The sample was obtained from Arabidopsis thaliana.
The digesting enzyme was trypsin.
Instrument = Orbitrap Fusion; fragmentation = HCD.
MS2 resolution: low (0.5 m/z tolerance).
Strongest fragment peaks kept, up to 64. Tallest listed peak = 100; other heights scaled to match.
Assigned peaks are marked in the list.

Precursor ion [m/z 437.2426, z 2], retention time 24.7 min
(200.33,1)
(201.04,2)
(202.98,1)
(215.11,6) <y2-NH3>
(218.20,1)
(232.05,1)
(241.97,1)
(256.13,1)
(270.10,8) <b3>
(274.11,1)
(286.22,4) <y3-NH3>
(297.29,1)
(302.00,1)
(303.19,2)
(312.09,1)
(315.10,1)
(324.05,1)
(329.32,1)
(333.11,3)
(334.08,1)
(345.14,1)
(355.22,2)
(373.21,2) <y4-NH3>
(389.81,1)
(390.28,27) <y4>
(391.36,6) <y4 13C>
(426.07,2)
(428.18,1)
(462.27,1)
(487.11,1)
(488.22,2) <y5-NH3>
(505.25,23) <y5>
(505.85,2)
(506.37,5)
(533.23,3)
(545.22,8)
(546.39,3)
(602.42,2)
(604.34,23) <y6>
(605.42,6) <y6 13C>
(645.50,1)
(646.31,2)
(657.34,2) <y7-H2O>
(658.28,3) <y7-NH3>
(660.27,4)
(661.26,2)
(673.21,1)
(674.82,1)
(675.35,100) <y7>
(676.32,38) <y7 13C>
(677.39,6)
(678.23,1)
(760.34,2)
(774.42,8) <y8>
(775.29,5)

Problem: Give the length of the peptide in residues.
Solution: The peptide is 9 residues long.

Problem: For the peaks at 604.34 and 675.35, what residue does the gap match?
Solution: Subtraction gives 71.01, which matches the residue mass of alanine (A) (71.04).

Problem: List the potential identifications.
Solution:
1) VVAVDSAGR (0.99)

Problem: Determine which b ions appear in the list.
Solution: b3.

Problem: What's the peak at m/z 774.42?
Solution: For m/z 774.42, the assignment is y8: the last 8 residues (VAVDSAGR), charge 1+.

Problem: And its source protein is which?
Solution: Vesicle-associated membrane protein 721 (VAMP721, Q9ZTW3), residues 67 to 75 (not unique: other genes encoding it, 7).

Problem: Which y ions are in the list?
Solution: y4, y5, y6, y7 and y8.